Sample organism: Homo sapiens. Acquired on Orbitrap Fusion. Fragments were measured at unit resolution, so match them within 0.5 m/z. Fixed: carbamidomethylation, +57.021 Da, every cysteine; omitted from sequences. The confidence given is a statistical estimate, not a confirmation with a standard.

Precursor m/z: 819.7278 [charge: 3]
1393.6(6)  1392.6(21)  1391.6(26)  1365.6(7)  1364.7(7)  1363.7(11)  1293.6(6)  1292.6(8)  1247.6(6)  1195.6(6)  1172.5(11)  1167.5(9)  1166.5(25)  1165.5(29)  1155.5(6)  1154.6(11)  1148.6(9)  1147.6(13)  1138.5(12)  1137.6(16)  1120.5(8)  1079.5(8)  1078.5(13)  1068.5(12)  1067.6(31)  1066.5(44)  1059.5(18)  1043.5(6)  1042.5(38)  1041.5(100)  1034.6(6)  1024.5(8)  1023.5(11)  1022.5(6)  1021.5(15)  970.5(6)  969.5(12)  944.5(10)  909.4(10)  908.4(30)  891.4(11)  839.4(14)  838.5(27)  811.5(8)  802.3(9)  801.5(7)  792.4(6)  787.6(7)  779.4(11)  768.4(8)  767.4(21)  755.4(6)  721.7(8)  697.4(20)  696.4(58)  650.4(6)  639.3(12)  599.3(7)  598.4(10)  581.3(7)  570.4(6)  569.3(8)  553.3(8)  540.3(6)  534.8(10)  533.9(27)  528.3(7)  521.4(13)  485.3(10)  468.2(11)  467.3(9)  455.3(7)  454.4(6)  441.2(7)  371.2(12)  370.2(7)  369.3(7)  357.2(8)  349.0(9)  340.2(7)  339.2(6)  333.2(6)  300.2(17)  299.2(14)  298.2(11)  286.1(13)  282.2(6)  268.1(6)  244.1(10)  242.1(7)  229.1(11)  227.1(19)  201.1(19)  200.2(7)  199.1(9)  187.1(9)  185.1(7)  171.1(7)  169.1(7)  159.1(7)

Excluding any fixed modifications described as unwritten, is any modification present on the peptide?
Yep: a heavy SILAC label on R2 and a heavy SILAC label on K24.

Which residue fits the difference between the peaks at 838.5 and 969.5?
Gap: 131.0 | Match: methionine (M) | Residue mass: 131.0

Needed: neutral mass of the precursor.
Neutral mass: 2456.162 Da; formula: (m/z − 1.00728) × 3.

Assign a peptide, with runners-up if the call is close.
AR[+10.0083]GPEEEEIGSPEPMAAPASASQK[+8.0142] - 99%

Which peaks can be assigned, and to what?
300.2 -> y6^2 | 370.2 -> y3 | 441.2 -> y4 | 485.3 -> y10^2 | 528.3 -> y5 | 533.9 -> y11^2 | 581.3 -> y6-18 | 598.4 -> y12^2 | 650.4 -> b6 | 696.4 -> y7 | 697.4 -> y7 13C | 767.4 -> y8 | 768.4 -> y8 13C | 779.4 -> b7 | 801.5 -> b15-18^2 | 838.5 -> y9 | 839.4 -> y9 13C | 891.4 -> b8-17 | 908.4 -> b8 | 909.4 -> b8 13C | 969.5 -> y10 | 970.5 -> y10 13C | 1021.5 -> b9 | 1022.5 -> b9 13C | 1066.5 -> y11 | 1067.6 -> y11 13C | 1078.5 -> b10 | 1079.5 -> b10 13C | 1137.6 -> a11 | 1147.6 -> b11-18 | 1148.6 -> b11-18 13C | 1165.5 -> b11 | 1166.5 -> b11 13C | 1195.6 -> y12 | 1292.6 -> y13 | 1293.6 -> y13 13C | 1391.6 -> b13 | 1392.6 -> b13 13C

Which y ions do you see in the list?
y3, y4, y5, y6, y7, y8, y9, y10, y11, y12 and y13.

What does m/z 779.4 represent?
m/z 779.4 is identified as b7, representing the first 7 residues (ARGPEEE), charge 1+.

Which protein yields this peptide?
Kinesin-like protein KIF22 (KIF22, Q14807), residues 402 to 425.

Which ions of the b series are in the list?
b6, b7, b8, b9, b10, b11 and b13.